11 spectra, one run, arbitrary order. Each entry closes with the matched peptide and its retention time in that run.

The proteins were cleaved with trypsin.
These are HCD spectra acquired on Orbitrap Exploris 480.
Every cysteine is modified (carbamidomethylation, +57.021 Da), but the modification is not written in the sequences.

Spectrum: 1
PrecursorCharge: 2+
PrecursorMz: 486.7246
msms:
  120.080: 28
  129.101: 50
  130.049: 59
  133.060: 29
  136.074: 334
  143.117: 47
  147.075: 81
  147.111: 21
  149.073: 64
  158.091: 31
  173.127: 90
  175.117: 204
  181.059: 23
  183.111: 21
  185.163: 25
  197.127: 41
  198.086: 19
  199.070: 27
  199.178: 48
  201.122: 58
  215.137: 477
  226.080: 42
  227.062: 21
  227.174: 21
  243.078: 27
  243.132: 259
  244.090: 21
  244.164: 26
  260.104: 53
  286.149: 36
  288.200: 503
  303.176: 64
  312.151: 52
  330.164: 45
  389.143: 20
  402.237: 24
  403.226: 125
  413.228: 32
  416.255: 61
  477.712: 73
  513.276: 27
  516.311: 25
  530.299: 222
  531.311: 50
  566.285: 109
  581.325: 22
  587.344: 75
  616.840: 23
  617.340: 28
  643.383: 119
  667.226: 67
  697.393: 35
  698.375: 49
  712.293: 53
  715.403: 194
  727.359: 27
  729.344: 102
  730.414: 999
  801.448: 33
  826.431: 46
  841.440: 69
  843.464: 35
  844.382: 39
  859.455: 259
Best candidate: QDYYDIR (99%)
Labelled peaks:
175.117 → y1
288.200 → y2
403.226 → y3
566.285 → y4
729.344 → y5
844.382 → y6
244.090 → b2
158.091 → y1-17
226.080 → b2-18
227.062 → b2-17
389.143 → b3-18
667.226 → b5-18
477.712 → parent-18^2
136.074 → immonium Y
Eluted at 25.2 min

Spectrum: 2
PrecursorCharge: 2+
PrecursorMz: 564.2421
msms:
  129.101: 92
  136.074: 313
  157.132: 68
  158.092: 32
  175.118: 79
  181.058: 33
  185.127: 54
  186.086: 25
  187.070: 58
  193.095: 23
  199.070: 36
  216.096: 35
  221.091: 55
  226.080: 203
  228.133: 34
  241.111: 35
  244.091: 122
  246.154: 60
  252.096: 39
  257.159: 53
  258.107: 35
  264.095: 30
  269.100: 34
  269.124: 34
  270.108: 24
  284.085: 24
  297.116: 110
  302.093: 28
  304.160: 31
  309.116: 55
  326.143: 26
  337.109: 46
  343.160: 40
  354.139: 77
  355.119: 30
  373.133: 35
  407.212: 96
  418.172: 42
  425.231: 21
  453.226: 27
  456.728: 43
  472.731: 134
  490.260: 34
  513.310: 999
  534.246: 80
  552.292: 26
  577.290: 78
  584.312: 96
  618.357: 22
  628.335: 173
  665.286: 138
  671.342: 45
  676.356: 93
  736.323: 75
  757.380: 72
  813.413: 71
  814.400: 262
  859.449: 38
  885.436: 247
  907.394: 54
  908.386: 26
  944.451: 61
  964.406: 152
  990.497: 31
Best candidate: YGGNAMTEER (99%)
Labelled peaks:
175.118 → y1
304.160 → y2
534.246 → y4
665.286 → y5
736.323 → y6
907.394 → y8
964.406 → y9
221.091 → b2
158.092 → y1-17
193.095 → a2
136.074 → immonium Y
Apparently also in the isolation window: AIMHVSAGGTGK, 2+, precursor 564.79. Ions: b2 185.127, b4 453.226, y6 490.260, b5 552.292, y7 577.290, y8 676.356, y9 813.413, y10 944.451
Eluted at 14.9 min

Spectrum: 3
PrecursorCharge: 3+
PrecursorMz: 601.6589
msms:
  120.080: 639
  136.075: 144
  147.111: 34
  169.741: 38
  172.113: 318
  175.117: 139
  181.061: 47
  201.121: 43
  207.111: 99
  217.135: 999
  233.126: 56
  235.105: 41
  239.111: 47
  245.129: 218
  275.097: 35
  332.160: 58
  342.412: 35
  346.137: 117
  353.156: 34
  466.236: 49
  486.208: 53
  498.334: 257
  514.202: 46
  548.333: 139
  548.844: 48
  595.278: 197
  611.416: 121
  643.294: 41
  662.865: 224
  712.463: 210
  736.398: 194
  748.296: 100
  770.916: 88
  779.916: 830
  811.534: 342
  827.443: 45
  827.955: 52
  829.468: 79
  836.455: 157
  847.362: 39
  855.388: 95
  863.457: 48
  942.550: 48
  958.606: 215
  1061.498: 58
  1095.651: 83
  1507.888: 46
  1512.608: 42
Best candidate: MLSFGGDHFVTLPLLR (99%)
Labelled peaks:
175.117 → y1
498.334 → y4
611.416 → y5
712.463 → y6
811.534 → y7
958.606 → y8
1095.651 → y9
548.333 → y9^2
662.865 → y12^2
736.398 → y13^2
779.916 → y14^2
836.455 → y15^2
245.129 → b2
332.160 → b3
770.916 → y14-18^2
827.443 → y15-18^2
217.135 → a2
201.121 → internal LS
207.111 → internal SF-28
235.105 → internal SF
120.080 → immonium F
Eluted at 53.5 min

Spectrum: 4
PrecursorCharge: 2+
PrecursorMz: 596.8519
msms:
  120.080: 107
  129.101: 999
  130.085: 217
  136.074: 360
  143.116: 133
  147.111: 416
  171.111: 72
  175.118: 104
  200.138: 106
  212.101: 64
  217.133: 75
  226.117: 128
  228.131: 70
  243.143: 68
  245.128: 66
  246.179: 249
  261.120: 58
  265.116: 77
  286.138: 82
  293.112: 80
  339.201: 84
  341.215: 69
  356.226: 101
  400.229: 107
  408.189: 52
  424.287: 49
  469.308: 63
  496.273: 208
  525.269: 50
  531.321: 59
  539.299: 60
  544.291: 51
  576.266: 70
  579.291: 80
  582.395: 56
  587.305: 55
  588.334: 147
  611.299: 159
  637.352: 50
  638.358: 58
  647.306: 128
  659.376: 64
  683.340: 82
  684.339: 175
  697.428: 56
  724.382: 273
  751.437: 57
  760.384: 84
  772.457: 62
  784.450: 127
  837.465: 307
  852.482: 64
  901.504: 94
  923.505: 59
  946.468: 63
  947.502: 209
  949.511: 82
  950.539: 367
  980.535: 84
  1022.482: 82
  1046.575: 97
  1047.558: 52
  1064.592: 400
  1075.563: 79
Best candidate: KNLLIDSYVK (99%)
Labelled peaks:
147.111 → y1
246.179 → y2
496.273 → y4
611.299 → y5
724.382 → y6
837.465 → y7
950.539 → y8
1064.592 → y9
243.143 → b2
356.226 → b3
469.308 → b4
582.395 → b5
784.450 → b7
947.502 → b8
1046.575 → b9
129.101 → y1-18
130.085 → y1-17
1047.558 → y9-17
226.117 → b2-17
339.201 → b3-17
588.334 → parent-17^2
200.138 → internal NL-28
228.131 → internal NL
341.215 → internal NLL
136.074 → immonium Y
Eluted at 31.8 min

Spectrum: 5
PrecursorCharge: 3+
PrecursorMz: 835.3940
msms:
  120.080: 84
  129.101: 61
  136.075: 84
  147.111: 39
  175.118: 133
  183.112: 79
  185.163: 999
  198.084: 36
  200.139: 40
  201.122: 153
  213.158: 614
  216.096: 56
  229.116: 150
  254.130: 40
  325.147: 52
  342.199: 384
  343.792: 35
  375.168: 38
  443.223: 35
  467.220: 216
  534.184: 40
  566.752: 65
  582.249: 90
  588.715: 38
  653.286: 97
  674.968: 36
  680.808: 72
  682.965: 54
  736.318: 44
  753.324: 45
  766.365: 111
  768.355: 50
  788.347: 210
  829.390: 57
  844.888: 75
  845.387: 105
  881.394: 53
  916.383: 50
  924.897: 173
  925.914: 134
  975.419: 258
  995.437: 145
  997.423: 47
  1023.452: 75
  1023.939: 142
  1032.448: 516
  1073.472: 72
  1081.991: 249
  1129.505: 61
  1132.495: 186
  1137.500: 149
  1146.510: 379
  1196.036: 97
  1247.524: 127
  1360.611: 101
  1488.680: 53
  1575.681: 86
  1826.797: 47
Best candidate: LVEVNTCLSQLDHNDLADYER (99%)
Labelled peaks:
175.118 → y1
467.220 → y3
582.249 → y4
653.286 → y5
766.365 → y6
881.394 → y7
995.437 → y8
1132.495 → y9
566.752 → y9^2
1247.524 → y10
1360.611 → y11
680.808 → y11^2
1488.680 → y12
1575.681 → y13
788.347 → y13^2
844.888 → y14^2
924.897 → y15^2
975.419 → y16^2
1032.448 → y17^2
1081.991 → y18^2
1146.510 → y19^2
1196.036 → y20^2
213.158 → b2
342.199 → b3
375.168 → y6-17^2
736.318 → y12-17^2
916.383 → y15-17^2
1023.452 → y17-18^2
1023.939 → y17-17^2
1073.472 → y18-17^2
1137.500 → y19-18^2
185.163 → a2
829.390 → parent-18^3
183.112 → internal LS-18
198.084 → internal NT-18
201.122 → internal LS
216.096 → internal NT
229.116 → internal VE
136.075 → immonium Y
845.387 → y14^2 iso1
Eluted at 41.7 min

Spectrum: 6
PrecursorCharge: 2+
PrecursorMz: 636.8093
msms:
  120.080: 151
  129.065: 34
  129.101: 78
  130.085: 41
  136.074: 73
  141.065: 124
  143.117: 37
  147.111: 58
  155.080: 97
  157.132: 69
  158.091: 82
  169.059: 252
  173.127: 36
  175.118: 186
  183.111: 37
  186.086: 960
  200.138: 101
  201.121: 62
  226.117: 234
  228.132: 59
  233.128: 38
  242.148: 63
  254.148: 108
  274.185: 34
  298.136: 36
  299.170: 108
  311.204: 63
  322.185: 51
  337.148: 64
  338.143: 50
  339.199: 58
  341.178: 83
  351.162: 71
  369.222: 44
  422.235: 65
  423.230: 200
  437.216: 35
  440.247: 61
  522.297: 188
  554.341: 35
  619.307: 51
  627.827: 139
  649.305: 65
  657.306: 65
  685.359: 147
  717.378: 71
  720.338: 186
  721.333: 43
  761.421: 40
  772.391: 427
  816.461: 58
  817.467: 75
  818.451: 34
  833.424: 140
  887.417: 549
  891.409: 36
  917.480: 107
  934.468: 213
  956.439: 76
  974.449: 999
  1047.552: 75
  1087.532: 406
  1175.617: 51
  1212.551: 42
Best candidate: ANISDSYVTFR (90%)
Labelled peaks:
175.118 → y1
322.185 → y2
423.230 → y3
522.297 → y4
685.359 → y5
772.391 → y6
887.417 → y7
974.449 → y8
1087.532 → y9
186.086 → b2
299.170 → b3
956.439 → y8-18
169.059 → b2-17
158.091 → a2
173.127 → internal IS-28
183.111 → internal IS-18
200.138 → internal NI-28
201.121 → internal IS
228.132 → internal NI
120.080 → immonium F
136.074 → immonium Y
Eluted at 34.4 min

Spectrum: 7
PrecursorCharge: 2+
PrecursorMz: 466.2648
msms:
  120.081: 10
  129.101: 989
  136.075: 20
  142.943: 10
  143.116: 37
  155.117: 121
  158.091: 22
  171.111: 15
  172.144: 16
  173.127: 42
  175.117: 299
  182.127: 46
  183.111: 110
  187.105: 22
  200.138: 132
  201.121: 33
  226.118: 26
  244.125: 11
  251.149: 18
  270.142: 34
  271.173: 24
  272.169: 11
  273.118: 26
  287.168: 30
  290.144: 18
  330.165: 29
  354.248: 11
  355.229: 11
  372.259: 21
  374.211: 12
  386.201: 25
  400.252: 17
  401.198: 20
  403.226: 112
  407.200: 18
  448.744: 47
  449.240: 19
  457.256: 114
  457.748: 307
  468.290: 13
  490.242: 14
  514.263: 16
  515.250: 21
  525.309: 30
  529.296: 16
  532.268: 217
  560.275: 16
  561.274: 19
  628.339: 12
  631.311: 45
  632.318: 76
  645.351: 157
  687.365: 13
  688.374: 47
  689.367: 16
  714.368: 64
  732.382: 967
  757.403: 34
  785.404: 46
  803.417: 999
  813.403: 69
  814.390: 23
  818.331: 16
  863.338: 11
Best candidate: KASIEIDR (99%)
Labelled peaks:
175.117 → y1
290.144 → y2
403.226 → y3
532.268 → y4
645.351 → y5
732.382 → y6
803.417 → y7
200.138 → b2
287.168 → b3
400.252 → b4
529.296 → b5
757.403 → b7
158.091 → y1-17
273.118 → y2-17
386.201 → y3-17
514.263 → y4-18
714.368 → y6-18
785.404 → y7-18
182.127 → b2-18
183.111 → b2-17
270.142 → b3-17
172.144 → a2
372.259 → a4
457.256 → parent-18^2
457.748 → parent-17^2
173.127 → internal SI-28
201.121 → internal SI
330.165 → internal SIE
401.198 → internal ASIE
Eluted at 14.3 min

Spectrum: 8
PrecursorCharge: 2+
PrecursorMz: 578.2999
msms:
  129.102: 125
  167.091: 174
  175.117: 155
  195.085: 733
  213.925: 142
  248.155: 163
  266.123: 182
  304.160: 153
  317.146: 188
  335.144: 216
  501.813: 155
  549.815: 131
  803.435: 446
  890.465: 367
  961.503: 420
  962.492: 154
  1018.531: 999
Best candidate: HGASPSYAPIR (99%)
Labelled peaks:
175.117 → y1
803.435 → y7
890.465 → y8
961.503 → y9
1018.531 → y10
195.085 → b2
266.123 → b3
335.144 → b4-18
167.091 → a2
Eluted at 16.9 min

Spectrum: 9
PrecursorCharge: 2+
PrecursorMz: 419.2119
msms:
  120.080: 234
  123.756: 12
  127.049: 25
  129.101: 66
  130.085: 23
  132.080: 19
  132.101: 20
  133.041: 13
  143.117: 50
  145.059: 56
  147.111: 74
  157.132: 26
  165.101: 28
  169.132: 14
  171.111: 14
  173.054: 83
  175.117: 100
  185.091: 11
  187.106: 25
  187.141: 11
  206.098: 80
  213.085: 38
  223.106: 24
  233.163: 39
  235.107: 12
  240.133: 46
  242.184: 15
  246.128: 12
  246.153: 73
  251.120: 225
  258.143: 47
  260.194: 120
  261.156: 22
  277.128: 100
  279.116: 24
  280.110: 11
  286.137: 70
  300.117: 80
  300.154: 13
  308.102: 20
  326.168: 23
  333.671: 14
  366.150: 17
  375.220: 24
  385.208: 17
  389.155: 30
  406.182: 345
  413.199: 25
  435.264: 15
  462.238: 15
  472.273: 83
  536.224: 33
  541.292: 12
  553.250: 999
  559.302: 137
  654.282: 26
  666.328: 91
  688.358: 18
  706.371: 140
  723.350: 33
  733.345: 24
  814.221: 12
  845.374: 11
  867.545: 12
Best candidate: MFSPDIK (99%)
Labelled peaks:
147.111 → y1
260.194 → y2
375.220 → y3
472.273 → y4
559.302 → y5
706.371 → y6
279.116 → b2
366.150 → b3
129.101 → y1-18
130.085 → y1-17
242.184 → y2-18
541.292 → y5-18
688.358 → y6-18
251.120 → a2
300.117 → internal SPD
326.168 → internal PDI
413.199 → internal SPDI
120.080 → immonium F
Apparently also in the isolation window: DGLFCAR, 2+, precursor 419.70. Ions: b2 173.054, y1 175.117, y2 246.153, b3 286.137, y3 406.182, y4 553.250, y6 723.350
Eluted at 27.8 min

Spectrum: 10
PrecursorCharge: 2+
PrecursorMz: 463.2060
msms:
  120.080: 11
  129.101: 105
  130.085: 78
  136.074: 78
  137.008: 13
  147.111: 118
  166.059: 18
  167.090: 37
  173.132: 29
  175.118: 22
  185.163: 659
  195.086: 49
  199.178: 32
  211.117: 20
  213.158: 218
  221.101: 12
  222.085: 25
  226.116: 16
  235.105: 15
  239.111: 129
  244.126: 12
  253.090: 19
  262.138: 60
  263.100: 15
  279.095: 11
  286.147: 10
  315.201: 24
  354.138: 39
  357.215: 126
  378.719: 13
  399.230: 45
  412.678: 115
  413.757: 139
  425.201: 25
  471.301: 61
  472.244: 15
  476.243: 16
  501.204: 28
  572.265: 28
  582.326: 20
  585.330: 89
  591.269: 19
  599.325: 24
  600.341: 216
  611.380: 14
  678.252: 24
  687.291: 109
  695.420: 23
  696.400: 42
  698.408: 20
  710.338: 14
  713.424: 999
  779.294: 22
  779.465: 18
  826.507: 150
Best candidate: THDFYDK (99%)
Labelled peaks:
147.111 → y1
262.138 → y2
425.201 → y3
572.265 → y4
687.291 → y5
412.678 → y6^2
239.111 → b2
354.138 → b3
501.204 → b4
779.294 → b6
129.101 → y1-18
130.085 → y1-17
244.126 → y2-18
221.101 → b2-18
211.117 → a2
120.080 → immonium F
136.074 → immonium Y
Eluted at 13.9 min

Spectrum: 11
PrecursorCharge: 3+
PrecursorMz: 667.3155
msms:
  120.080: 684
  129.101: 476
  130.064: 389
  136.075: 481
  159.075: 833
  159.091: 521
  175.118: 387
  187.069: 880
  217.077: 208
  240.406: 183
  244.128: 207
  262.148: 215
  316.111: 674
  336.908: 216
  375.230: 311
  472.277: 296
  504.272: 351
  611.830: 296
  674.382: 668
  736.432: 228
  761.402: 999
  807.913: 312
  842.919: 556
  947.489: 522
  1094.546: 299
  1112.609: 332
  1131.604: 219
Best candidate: DAEAFEDKFWSGIELSR (99%)
Labelled peaks:
175.118 → y1
262.148 → y2
375.230 → y3
504.272 → y4
674.382 → y6
761.402 → y7
947.489 → y8
1094.546 → y9
611.830 → y10^2
842.919 → y14^2
187.069 → b2
316.111 → b3
244.128 → y4-17^2
159.075 → a2
120.080 → immonium F
159.091 → immonium W
Eluted at 50.8 min